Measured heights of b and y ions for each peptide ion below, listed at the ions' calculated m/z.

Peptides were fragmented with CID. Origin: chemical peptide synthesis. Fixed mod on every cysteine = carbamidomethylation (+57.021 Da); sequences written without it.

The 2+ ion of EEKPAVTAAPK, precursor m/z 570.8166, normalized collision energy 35
244.147: 14 = y5^2, 244.166: 14 = y2, 259.092: 1 = b2, 293.682: 1 = y6^2
315.203: 3 = y3, 329.200: 1 = y7^2, 377.727: 4 = y8^2, 378.200: 4 = b7^2
386.240: 2 = y4, 387.187: 2 = b3, 413.719: 1 = b8^2, 441.774: 26 = y9^2
449.237: 1 = b9^2, 484.240: 1 = b4, 487.287: 16 = y5, 497.764: 11 = b10^2
506.295: 23 = y10^2, 555.277: 1 = b5, 586.356: 4 = y6, 654.346: 1 = b6
657.393: 4 = y7, 754.446: 100 = y8, 755.393: 32 = b7, 826.430: 1 = b8
882.541: 4 = y9, 897.468: 5 = b9, 994.520: 1 = b10, 1011.583: 1 = y10

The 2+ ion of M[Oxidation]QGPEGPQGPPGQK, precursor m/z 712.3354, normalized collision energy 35
275.171: 1 = y2, 276.101: 20 = b2, 332.193: 5 = y3, 333.123: 16 = b3
356.193: 1 = y7^2, 404.719: 1 = y8^2, 429.246: 16 = y4, 430.175: 3 = b4
433.230: 2 = y9^2, 497.751: 1 = y10^2, 526.298: 57 = y5, 546.278: 13 = y11^2
559.218: 34 = b5, 574.788: 59 = y12^2, 583.320: 88 = y6, 616.240: 9 = b6
638.818: 5 = y13^2, 808.431: 47 = y8, 841.351: 29 = b8, 865.453: 100 = y9
898.372: 27 = b9, 994.495: 4 = y10, 995.425: 10 = b10, 1091.548: 59 = y11
1092.478: 27 = b11, 1148.569: 79 = y12, 1149.499: 39 = b12, 1276.628: 1 = y13
1277.558: 14 = b13

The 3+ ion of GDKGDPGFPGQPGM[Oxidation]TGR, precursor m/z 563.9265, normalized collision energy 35
167.098: 1 = y3^2, 173.056: 1 = b2, 175.119: 1 = y1, 232.140: 1 = y2
237.103: 1 = b5^2, 269.126: 1 = y5^2, 285.630: 3 = b6^2, 301.151: 1 = b3
314.140: 1 = b7^2, 317.652: 24 = y6^2, 333.188: 1 = y3, 381.682: 2 = y7^2
387.674: 8 = b8^2, 410.193: 1 = y8^2, 436.201: 4 = b9^2, 458.719: 97 = y9^2
464.712: 3 = b10^2, 473.199: 18 = b5, 480.223: 2 = y4, 528.741: 100 = b11^2
532.253: 6 = y10^2, 537.245: 6 = y5, 570.252: 1 = b6, 577.267: 1 = b12^2
605.778: 1 = b13^2, 609.290: 12 = y12^2, 627.273: 3 = b7, 634.298: 61 = y6
666.804: 1 = y13^2, 679.296: 2 = b14^2, 695.314: 1 = y14^2, 729.820: 1 = b15^2
758.330: 1 = b16^2, 759.362: 1 = y15^2, 762.356: 3 = y7, 774.342: 60 = b8
819.378: 4 = y8, 871.394: 1 = b9, 916.431: 7 = y9, 928.416: 2 = b10
1056.474: 9 = b11, 1063.499: 1 = y10

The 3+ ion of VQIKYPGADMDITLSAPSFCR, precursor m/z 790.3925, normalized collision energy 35
228.134: 1 = b2, 235.160: 1 = b4^2, 285.129: 1 = y4^2, 333.655: 1 = y5^2
335.150: 1 = y2, 341.218: 3 = b3, 365.218: 1 = b6^2, 369.174: 1 = y6^2
429.248: 1 = b8^2, 469.232: 2 = y8^2, 469.313: 2 = b4, 482.218: 3 = y3
486.761: 1 = b9^2, 519.755: 1 = y9^2, 552.281: 1 = b10^2, 569.250: 3 = y4
576.298: 2 = y10^2, 609.795: 10 = b11^2, 632.377: 4 = b5, 666.303: 100 = y5
666.337: 100 = b12^2, 699.331: 1 = y12^2, 729.429: 1 = b6, 737.340: 33 = y6
756.845: 2 = y13^2, 773.403: 35 = b14^2, 816.919: 16 = b15^2, 820.874: 2 = y15^2
824.372: 39 = y7, 852.437: 61 = b16^2, 857.488: 2 = b8, 869.400: 2 = y16^2
900.964: 2 = b17^2, 937.456: 10 = y8, 950.932: 1 = y17^2, 972.515: 1 = b9
1018.014: 3 = b19^2, 1038.504: 10 = y9, 1071.522: 5 = y19^2, 1103.555: 1 = b10
1135.551: 1 = y20^2, 1151.588: 1 = y10, 1218.582: 2 = b11, 1266.615: 1 = y11
1331.666: 2 = b12, 1397.655: 1 = y12, 1432.714: 1 = b13, 1583.719: 1 = y14
1703.867: 1 = b16

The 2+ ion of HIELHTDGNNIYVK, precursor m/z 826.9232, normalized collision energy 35
246.181: 3 = y2, 251.150: 12 = b2, 380.193: 14 = b3, 409.245: 31 = y3
452.220: 2 = b8^2, 493.277: 26 = b4, 509.241: 1 = b9^2, 522.329: 15 = y4
566.263: 37 = b10^2, 580.788: 5 = y10^2, 622.805: 71 = b11^2, 630.336: 34 = b5
636.372: 5 = y5, 637.330: 13 = y11^2, 701.852: 23 = y12^2, 704.336: 100 = b12^2
731.383: 23 = b6, 750.414: 8 = y6, 753.870: 67 = b13^2, 758.394: 55 = y13^2
846.410: 42 = b7, 903.432: 3 = b8, 922.463: 28 = y8, 1017.475: 5 = b9
1023.511: 86 = y9, 1131.518: 7 = b10, 1160.569: 74 = y10, 1244.602: 39 = b11
1273.654: 48 = y11, 1402.696: 88 = y12, 1407.665: 20 = b12, 1506.734: 11 = b13
1515.780: 3 = y13

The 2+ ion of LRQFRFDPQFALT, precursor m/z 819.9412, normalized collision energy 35
233.150: 1 = y2, 270.192: 1 = b2, 304.187: 1 = y3, 398.251: 1 = b3
424.748: 1 = b6^2, 451.255: 1 = y4, 482.262: 19 = b7^2, 545.319: 1 = b4
579.314: 1 = y5, 594.817: 1 = b9^2, 668.352: 3 = b10^2, 676.366: 47 = y6
685.349: 1 = y11^2, 701.421: 4 = b5, 703.870: 7 = b11^2, 760.412: 15 = b12^2
763.399: 1 = y12^2, 791.393: 1 = y7, 848.489: 1 = b6, 938.462: 1 = y8
963.516: 100 = b7, 1060.569: 1 = b8, 1094.563: 1 = y9, 1188.627: 1 = b9
1241.631: 1 = y10, 1335.696: 1 = b10, 1369.690: 2 = y11, 1406.733: 1 = b11
1519.817: 1 = b12

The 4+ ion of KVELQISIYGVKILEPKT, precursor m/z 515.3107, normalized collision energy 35
173.110: 2 = y3^2, 179.110: 1 = b3^2, 228.171: 1 = b2, 237.632: 1 = y4^2
248.160: 1 = y2, 294.174: 1 = y5^2, 299.682: 12 = b5^2, 345.213: 4 = y3
350.716: 1 = y6^2, 356.224: 9 = b6^2, 357.213: 3 = b3, 383.229: 22 = y10^3
399.740: 27 = b7^2, 414.763: 1 = y7^2, 420.924: 11 = y11^3, 449.934: 8 = y12^3
453.606: 1 = b12^3, 456.282: 9 = b8^2, 464.297: 3 = y8^2, 470.297: 8 = b4
474.256: 2 = y4, 487.629: 12 = y13^3, 491.301: 1 = b13^3, 528.996: 2 = b14^3
530.315: 2 = y14^3, 537.813: 10 = b9^2, 566.324: 3 = b10^2, 568.010: 2 = y15^3
572.010: 2 = b15^3, 574.340: 100 = y10^2, 587.340: 2 = y5, 598.356: 27 = b5
604.361: 1 = b16^3, 615.858: 1 = b11^2, 630.882: 28 = y11^2, 644.047: 1 = y17^3
647.059: 1 = b17^3, 674.398: 82 = y12^2, 679.906: 3 = b12^2, 700.424: 1 = y6
711.440: 15 = b6, 730.940: 45 = y13^2, 736.448: 5 = b13^2, 792.990: 1 = b14^2
798.472: 8 = b7, 828.519: 1 = y7, 851.511: 1 = y15^2, 857.511: 1 = b15^2
906.037: 1 = b16^2, 911.556: 8 = b8, 916.032: 1 = y16^2, 927.587: 1 = y8
965.567: 1 = y17^2, 984.609: 1 = y9, 1074.619: 1 = b9, 1131.641: 1 = b10
1230.709: 1 = b11

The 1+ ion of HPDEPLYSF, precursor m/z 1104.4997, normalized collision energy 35
416.182: 8 = y3, 479.188: 25 = b4, 529.266: 2 = y4, 576.241: 2 = b5
626.318: 75 = y5, 689.325: 14 = b6, 755.361: 50 = y6, 852.389: 51 = b7
870.388: 14 = y7, 939.421: 43 = b8, 967.441: 100 = y8